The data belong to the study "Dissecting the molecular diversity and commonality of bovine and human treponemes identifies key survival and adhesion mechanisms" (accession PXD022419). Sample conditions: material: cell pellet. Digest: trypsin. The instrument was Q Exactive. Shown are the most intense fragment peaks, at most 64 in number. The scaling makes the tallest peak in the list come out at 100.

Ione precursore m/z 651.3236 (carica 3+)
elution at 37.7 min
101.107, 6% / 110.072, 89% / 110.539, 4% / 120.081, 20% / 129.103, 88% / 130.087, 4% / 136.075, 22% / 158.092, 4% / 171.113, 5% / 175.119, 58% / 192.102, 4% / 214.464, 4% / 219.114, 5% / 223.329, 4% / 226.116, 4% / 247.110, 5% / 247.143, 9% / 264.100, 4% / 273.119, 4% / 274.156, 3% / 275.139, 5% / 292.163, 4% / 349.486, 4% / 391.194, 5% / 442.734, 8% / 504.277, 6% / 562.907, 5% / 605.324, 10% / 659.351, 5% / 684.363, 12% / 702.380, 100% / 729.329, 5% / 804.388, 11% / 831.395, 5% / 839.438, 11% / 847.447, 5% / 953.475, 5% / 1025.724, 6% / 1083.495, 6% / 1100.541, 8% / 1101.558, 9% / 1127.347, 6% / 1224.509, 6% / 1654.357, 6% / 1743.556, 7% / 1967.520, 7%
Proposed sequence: KYTTDGSVFNHPTITDR
P(correct): 0.99
Elemental formula: C85H130N24O29; Precursor mass error: +2.8 ppm; Share of listed intensity explained: 63%; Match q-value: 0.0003; Protein: Uncharacterized protein (HMPREF9195_00920, A0AA87NTH5); Protein positions: 448-464; Neutral mass: 1950.949 Da; Stretches of unproven order: K1-Y2, T3-V8, T15-D16
Fragment ions:
  101.107 a1
  110.072 Imm-H
  120.081 Imm-F
  136.075 Imm-Y
  158.092 y1-NH3
  175.119 y1
  247.143 int. VF
  273.119 y2-NH3
  274.156 b2-H2O
  275.139 b2-NH3
  292.163 b2
  391.194 y3
  504.277 y4
  605.324 y5
  684.363 y6-H2O
  702.380 y6
  839.438 y7
  953.475 y8
  1100.541 y9